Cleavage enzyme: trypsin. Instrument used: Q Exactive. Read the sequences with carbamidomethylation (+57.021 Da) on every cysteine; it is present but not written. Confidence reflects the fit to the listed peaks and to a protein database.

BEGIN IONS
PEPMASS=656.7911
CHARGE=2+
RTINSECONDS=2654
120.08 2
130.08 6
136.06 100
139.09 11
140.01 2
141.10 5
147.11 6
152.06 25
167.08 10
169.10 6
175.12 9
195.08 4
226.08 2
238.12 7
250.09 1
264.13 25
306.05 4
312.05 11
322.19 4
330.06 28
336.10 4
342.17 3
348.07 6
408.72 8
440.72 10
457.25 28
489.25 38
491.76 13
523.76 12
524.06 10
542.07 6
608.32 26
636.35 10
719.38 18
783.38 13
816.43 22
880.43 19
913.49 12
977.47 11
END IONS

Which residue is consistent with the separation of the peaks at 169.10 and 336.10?
The gap is 167.00, which matches serine (S) with phosphorylation, residue mass 167.00.

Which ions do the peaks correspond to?
175.12 (y1), 322.19 (y2), 636.35 (y5), 783.38 (y6), 880.43 (y7), 440.72 (y7++), 489.25 (y8++), 169.10 (b2), 336.10 (b3), 719.38 (y6-CH4SO), 816.43 (y7-CH4SO), 408.72 (y7-CH4SO++), 913.49 (y8-CH4SO), 457.25 (y8-CH4SO++), 523.76 (y9-H3PO4++), 238.12 (b3-H3PO4), 141.10 (a2), 120.08 (immonium F)

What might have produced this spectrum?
{"APS(ph)PPM(ox)SQVFR": "high, 99%"}

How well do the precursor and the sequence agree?
From the calculated m/z, 656.7914, an error of -0.5 ppm follows.

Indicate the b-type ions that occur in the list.
b2 and b3.